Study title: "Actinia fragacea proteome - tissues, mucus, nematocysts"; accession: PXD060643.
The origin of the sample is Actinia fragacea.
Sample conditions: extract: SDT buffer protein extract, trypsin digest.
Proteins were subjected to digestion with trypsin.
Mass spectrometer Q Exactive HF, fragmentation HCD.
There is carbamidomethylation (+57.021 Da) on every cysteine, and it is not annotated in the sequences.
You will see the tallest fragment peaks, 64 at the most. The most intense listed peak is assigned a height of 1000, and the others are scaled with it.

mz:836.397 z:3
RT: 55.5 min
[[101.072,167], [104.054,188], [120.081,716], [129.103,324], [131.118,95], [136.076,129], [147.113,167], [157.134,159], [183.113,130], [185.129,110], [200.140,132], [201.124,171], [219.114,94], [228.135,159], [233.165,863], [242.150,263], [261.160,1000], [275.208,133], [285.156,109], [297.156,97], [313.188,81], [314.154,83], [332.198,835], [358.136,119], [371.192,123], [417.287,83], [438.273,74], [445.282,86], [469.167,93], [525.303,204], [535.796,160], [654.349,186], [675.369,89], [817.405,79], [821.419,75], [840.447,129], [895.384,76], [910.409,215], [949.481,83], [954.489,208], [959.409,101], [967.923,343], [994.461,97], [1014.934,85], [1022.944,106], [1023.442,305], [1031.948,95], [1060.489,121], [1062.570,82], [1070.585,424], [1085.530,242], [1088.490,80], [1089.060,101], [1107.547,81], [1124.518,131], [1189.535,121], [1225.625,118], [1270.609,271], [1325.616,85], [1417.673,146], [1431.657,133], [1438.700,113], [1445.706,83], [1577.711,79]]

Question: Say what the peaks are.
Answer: 147.113 -> y1, 275.208 -> y2, 438.273 -> y3, 525.303 -> y4, 654.349 -> y5, 840.447 -> y7, 954.489 -> y8, 1085.530 -> y9, 1270.609 -> y11, 1417.673 -> y12, 1577.711 -> y13, 910.409 -> y16^2, 967.923 -> y17^2, 1031.948 -> y18^2, 1088.490 -> y19^2, 261.160 -> b2, 332.198 -> b3, 445.282 -> b4, 129.103 -> y1-18, 959.409 -> y17-17^2, 1022.944 -> y18-18^2, 1023.442 -> y18-17^2, 233.165 -> a2, 417.287 -> a4, 157.134 -> internal AL-28, 185.129 -> internal AL, 219.114 -> internal FA, 242.150 -> internal LQ, 313.188 -> internal ALQ, 358.136 -> internal QN(deam)GG, 101.072 -> Q immonium, 104.054 -> M immonium, 120.081 -> F immonium, 136.076 -> Y immonium

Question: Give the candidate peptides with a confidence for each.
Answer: LFALQN(deam)GGQCFGQMNSVESYKK [98%]

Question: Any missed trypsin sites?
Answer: Cleavage did not occur after K21; the total is 1.

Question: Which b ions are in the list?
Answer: b2, b3 and b4.

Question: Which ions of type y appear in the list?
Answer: y1, y2, y3, y4, y5, y7, y8, y9, y11, y12, y13, y16, y17, y18 and y19.

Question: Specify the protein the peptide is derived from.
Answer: Collagen alpha-1(XII) chain-like isoform X1 (LOC116294037, A0A6P8HM18, Actinia tenebrosa), residues 224 to 245.